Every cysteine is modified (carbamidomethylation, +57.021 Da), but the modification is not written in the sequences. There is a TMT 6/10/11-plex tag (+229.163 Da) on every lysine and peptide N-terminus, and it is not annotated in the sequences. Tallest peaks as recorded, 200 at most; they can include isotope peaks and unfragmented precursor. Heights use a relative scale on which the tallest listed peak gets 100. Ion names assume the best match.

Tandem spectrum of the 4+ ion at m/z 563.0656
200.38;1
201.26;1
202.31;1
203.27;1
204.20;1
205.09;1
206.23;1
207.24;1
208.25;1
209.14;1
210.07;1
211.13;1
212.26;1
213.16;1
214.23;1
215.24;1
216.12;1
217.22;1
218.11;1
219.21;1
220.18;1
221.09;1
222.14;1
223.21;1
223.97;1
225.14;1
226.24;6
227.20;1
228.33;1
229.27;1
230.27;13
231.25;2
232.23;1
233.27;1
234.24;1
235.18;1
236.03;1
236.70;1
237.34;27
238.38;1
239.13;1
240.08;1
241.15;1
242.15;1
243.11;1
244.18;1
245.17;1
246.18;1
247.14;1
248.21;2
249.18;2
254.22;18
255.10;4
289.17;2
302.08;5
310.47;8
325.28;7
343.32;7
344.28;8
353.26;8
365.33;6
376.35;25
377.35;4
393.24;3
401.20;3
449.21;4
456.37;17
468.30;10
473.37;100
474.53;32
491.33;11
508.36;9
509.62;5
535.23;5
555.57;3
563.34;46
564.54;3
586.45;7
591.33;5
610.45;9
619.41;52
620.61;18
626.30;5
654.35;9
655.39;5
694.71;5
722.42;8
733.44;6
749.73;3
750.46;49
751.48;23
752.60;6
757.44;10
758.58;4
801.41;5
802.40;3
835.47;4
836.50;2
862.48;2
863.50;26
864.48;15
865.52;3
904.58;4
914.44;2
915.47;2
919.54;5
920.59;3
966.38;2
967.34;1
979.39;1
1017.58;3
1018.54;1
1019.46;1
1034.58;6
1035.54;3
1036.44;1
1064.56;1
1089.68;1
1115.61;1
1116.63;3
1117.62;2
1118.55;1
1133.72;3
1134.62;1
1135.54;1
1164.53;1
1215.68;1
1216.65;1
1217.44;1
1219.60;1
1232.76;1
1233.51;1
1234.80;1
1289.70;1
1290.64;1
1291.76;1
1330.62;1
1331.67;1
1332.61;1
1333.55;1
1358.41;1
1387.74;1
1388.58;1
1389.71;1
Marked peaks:
237.34 y2(2+)
310.47 b3(2+)
344.28 b1
376.35 y1
377.35 y1+i
456.37 y2-NH3
473.37 y2
474.53 y2+i
491.33 b2
586.45 y3
591.33 a3
619.41 b3
620.61 b3+i
722.42 a4
750.46 b4 or y12(2+)
862.48 y5
863.50 b5
864.48 b5+i
919.54 y6
920.59 y6+i
1034.58 y7
1035.54 y7+i
1116.63 b8
1117.62 b8+i
1133.72 y8
1134.62 y8+i
Leading candidate: NFQMIPGVVDGEFLPK
Conf.: almost certain
Runners-up: none close
PTMs: only the fixed ones | Precursor error: +0.1 ppm | Share of listed intensity explained: 58% | Source protein: Carboxylic ester hydrolase (Ces2g, E9PV38) | Neutral mass: 2248.233 Da

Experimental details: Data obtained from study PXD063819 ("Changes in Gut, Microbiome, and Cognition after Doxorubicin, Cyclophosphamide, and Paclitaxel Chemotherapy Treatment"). The sample comes from Mus musculus. The proteins had been digested by trypsin. The instrument used was Orbitrap Eclipse. MS2 resolution: low (0.5 m/z tolerance).